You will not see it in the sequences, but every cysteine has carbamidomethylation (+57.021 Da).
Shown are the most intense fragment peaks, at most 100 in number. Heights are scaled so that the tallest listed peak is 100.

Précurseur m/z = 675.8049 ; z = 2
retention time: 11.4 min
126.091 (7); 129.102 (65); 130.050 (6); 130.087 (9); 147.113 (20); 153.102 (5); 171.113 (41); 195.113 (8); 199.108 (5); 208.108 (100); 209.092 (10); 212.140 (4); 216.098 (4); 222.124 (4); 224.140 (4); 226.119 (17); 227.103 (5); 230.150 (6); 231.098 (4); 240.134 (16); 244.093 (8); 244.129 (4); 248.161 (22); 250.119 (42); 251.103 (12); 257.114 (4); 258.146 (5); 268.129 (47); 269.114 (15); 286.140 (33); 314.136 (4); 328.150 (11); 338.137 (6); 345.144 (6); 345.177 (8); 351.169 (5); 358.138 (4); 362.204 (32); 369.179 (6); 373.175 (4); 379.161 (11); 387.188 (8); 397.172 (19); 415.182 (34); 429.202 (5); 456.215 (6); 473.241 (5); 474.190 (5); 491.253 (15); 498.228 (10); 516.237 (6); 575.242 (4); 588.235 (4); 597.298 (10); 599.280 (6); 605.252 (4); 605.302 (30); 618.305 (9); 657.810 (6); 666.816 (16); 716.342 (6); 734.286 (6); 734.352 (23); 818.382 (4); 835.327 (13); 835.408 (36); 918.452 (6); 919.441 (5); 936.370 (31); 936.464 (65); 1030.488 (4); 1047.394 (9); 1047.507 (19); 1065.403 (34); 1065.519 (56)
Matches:
- (ac)-DKETTENENTK	secure, 99%
Elemental formula: C53H87N15O26 | Share of listed intensity explained: 30% | Bonds covered: 5 of 10 | Protein match: Secretogranin-1 (CHGB, P05060) | Residues whose order the peaks leave open: D1-K2, T4-E8
Peak identities: y1-H2O at 129.102; a1 at 130.050; y1-NH3 at 130.087; y1 at 147.113; y2-H2O at 230.150; y2 at 248.161; a2 at 258.146; b2-H2O at 268.129; b2-NH3 at 269.114; b2 at 286.140; internal TEN at 345.144; y3-NH3 at 345.177; internal NEN at 358.138; y3 at 362.204; a3 at 387.188; b3-H2O at 397.172; b3 at 415.182; y4-H2O at 473.241

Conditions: The sample is from Homo sapiens. Experimental condition: clinical group: histologically normal; time: adult; material: adrenal gland; extract: SDS-PAGE gel protein fractionation; method: gel fractionation, LTQ Orbitrap Elite; fraction: 10. Protease: trypsin. The data were collected using HCD fragmentation.